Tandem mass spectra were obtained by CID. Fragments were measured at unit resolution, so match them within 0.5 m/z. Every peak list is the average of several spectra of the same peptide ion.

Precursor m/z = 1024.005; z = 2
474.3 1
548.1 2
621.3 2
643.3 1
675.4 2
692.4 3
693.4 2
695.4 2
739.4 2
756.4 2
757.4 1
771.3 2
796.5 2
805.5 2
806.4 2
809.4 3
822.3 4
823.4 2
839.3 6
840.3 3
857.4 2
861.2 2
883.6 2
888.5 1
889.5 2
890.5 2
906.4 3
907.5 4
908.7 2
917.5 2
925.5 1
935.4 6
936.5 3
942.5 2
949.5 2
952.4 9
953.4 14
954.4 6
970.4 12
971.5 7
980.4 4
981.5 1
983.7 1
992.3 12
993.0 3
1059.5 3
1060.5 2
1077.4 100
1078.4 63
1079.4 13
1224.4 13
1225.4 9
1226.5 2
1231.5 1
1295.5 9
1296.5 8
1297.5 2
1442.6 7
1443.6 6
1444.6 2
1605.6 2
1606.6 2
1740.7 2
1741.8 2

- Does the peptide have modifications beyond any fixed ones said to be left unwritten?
  Yes. Present: oxidation on M8 and carbamidomethylation on C17.

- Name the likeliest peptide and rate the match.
  ITINYFAM(ox)PPSTFGAIC(cam)K
Reliability: very high

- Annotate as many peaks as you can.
  796.5 (y7) | 952.4 (b8-H2O) | 953.4 (b8-NH3) | 954.4 (b8-NH3 13C) | 970.4 (b8) | 971.5 (b8 13C) | 980.4 (y9) | 981.5 (y9 13C) | 1059.5 (y10-H2O) | 1077.4 (y10) | 1078.4 (y10 13C) | 1224.4 (y11) | 1225.4 (y11 13C) | 1295.5 (y12) | 1296.5 (y12 13C) | 1442.6 (y13) | 1443.6 (y13 13C) | 1740.7 (b16) | 1741.8 (b16 13C)

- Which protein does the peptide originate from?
  Glucose-6-phosphate 1-dehydrogenase (zwf, P0AC53), residues 112 to 129.